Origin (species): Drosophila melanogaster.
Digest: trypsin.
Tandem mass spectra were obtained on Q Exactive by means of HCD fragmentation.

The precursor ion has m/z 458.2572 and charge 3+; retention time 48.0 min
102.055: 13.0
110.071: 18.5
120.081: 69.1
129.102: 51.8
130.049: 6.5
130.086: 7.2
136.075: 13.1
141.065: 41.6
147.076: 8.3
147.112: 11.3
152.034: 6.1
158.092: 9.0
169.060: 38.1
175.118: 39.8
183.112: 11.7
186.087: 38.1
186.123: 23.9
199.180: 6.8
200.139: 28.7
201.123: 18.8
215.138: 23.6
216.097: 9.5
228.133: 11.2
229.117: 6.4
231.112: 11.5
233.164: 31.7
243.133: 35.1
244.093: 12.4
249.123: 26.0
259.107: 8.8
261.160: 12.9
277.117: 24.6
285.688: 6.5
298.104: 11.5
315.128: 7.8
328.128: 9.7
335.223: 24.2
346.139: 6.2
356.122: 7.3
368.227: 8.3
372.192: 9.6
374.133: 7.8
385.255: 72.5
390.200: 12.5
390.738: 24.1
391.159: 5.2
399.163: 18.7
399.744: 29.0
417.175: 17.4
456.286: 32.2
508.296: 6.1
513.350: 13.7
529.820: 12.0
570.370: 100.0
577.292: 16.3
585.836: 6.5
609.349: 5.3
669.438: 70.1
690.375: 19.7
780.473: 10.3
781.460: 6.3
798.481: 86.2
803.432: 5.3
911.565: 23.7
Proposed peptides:
- ANEFIEVGKPLR, 99%
Modified residues: none
Molecular formula: C62H101N17O18
Backbone bonds with an ion: 9 of 11
Species: Drosophila melanogaster
Precursor neutral mass: 1371.750 Da
Order not shown by the fragments: A1-N2, P10-L11
Matched peaks:
102.055: 13.0 [imm E]
110.071: 18.5 [?]
120.081: 69.1 [imm F]
129.102: 51.8 [?]
130.049: 6.5 [?]
130.086: 7.2 [?]
136.075: 13.1 [?]
141.065: 41.6 [?]
147.076: 8.3 [?]
147.112: 11.3 [?]
152.034: 6.1 [?]
158.092: 9.0 [a(2)+]
169.060: 38.1 [b(2)-NH3+]
175.118: 39.8 [y(1)+]
183.112: 11.7 [?]
186.087: 38.1 [b(2)+]
186.123: 23.9 [internal GK]
199.180: 6.8 [?]
200.139: 28.7 [?]
201.123: 18.8 [internal EV-CO]
215.138: 23.6 [internal IE-CO]
216.097: 9.5 [internal NE-CO]
228.133: 11.2 [?]
229.117: 6.4 [internal EV]
231.112: 11.5 [?]
233.164: 31.7 [internal FI-CO]
243.133: 35.1 [internal IE]
244.093: 12.4 [internal NE]
249.123: 26.0 [internal EF-CO]
259.107: 8.8 [internal EF-H2O]
261.160: 12.9 [internal FI]
277.117: 24.6 [internal EF]
285.688: 6.5 [y(5)++]
298.104: 11.5 [b(3)-NH3+]
315.128: 7.8 [b(3)+]
328.128: 9.7 [?]
335.223: 24.2 [y(6)++]
346.139: 6.2 [?]
356.122: 7.3 [?]
368.227: 8.3 [y(3)-NH3+]
372.192: 9.6 [internal EFI-H2O]
374.133: 7.8 [?]
385.255: 72.5 [y(3)+]
390.200: 12.5 [internal EFI]
390.738: 24.1 [y(7)-H2O++]
391.159: 5.2 [internal NEF]
399.163: 18.7 [?]
399.744: 29.0 [y(7)++]
417.175: 17.4 [?]
456.286: 32.2 [y(8)++]
508.296: 6.1 [?]
513.350: 13.7 [y(4)+]
529.820: 12.0 [y(9)++]
570.370: 100.0 [y(5)+]
577.292: 16.3 [?]
585.836: 6.5 [?]
609.349: 5.3 [?]
669.438: 70.1 [y(6)+]
690.375: 19.7 [?]
780.473: 10.3 [y(7)-H2O+]
781.460: 6.3 [y(7)-NH3+]
798.481: 86.2 [y(7)+]
803.432: 5.3 [?]
911.565: 23.7 [y(8)+]